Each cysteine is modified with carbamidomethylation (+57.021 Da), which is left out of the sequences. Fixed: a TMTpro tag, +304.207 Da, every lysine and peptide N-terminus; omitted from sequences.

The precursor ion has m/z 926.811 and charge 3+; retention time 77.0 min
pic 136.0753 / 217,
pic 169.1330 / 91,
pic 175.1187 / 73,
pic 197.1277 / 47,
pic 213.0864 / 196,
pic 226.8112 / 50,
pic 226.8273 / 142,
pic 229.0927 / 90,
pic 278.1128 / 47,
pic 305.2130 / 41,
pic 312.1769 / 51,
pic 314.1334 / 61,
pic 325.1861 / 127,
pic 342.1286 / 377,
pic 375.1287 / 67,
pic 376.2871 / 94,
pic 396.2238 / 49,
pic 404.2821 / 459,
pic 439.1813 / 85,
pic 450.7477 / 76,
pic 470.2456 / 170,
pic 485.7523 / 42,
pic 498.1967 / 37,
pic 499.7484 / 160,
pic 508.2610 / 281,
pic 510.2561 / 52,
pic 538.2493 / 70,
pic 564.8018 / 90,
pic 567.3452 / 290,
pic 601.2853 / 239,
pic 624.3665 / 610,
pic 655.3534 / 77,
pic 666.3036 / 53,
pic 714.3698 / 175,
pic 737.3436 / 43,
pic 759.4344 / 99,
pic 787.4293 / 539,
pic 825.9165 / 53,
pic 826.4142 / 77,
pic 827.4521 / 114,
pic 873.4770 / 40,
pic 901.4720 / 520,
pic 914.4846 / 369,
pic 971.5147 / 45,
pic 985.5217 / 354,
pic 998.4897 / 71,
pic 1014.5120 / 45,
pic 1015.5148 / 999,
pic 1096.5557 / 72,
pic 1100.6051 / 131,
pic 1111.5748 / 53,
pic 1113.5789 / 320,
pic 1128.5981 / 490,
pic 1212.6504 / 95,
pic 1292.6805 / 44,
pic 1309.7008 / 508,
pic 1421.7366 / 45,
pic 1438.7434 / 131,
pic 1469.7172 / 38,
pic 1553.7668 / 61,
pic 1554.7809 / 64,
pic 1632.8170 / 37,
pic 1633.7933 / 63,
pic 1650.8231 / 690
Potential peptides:
#1 VYGYNNIPDEPVQASLIMGTHR: almost certain, 99%
PTMs: only the fixed ones
Calculated mass: 2777.4131 Da
Matched intensity: 89%
Bond coverage: 20 of 21
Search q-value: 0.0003
Peak annotations:
pic 136.0753 / 217 (imm(Y)),
pic 169.1330 / 91 (int(PV-CO)),
pic 175.1187 / 73 (y1),
pic 197.1277 / 47 (int(PV)),
pic 213.0864 / 196 (int(PD)),
pic 226.8112 / 50 (?),
pic 226.8273 / 142 (?),
pic 229.0927 / 90 (int(NN)),
pic 278.1128 / 47 (int(YN)),
pic 305.2130 / 41 (cleaved tag),
pic 312.1769 / 51 (y2),
pic 314.1334 / 61 (?),
pic 325.1861 / 127 (int(NIP)),
pic 342.1286 / 377 (int(PDE)),
pic 375.1287 / 67 (?),
pic 376.2871 / 94 (a1),
pic 396.2238 / 49 (int(PVQA)),
pic 404.2821 / 459 (b1),
pic 439.1813 / 85 (int(PDEP)),
pic 450.7477 / 76 (?),
pic 470.2456 / 170 (y4),
pic 485.7523 / 42 (?),
pic 498.1967 / 37 (int(YGYN)),
pic 499.7484 / 160 (?),
pic 508.2610 / 281 (?),
pic 510.2561 / 52 (?),
pic 538.2493 / 70 (int(PDEPV)),
pic 564.8018 / 90 (?),
pic 567.3452 / 290 (b2),
pic 601.2853 / 239 (y5),
pic 624.3665 / 610 (b3),
pic 655.3534 / 77 (y12++),
pic 666.3036 / 53 (int(PDEPVQ)),
pic 714.3698 / 175 (y6),
pic 737.3436 / 43 (?),
pic 759.4344 / 99 (a4),
pic 787.4293 / 539 (b4),
pic 825.9165 / 53 (y15++),
pic 826.4142 / 77 (y15++ iso1),
pic 827.4521 / 114 (y7),
pic 873.4770 / 40 (a5),
pic 901.4720 / 520 (b5),
pic 914.4846 / 369 (y8),
pic 971.5147 / 45 (?),
pic 985.5217 / 354 (y9),
pic 998.4897 / 71 (b6-NH3),
pic 1014.5120 / 45 (?),
pic 1015.5148 / 999 (b6),
pic 1096.5557 / 72 (y10-NH3),
pic 1100.6051 / 131 (a7),
pic 1111.5748 / 53 (b7-NH3),
pic 1113.5789 / 320 (y10),
pic 1128.5981 / 490 (b7),
pic 1212.6504 / 95 (y11),
pic 1292.6805 / 44 (y12-NH3),
pic 1309.7008 / 508 (y12),
pic 1421.7366 / 45 (?),
pic 1438.7434 / 131 (y13),
pic 1469.7172 / 38 (b10),
pic 1553.7668 / 61 (y14),
pic 1554.7809 / 64 (y14 iso1),
pic 1632.8170 / 37 (y15-H2O),
pic 1633.7933 / 63 (y15-NH3),
pic 1650.8231 / 690 (y15)

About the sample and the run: Proteins were digested with trypsin. Recorded on Orbitrap Fusion Lumos.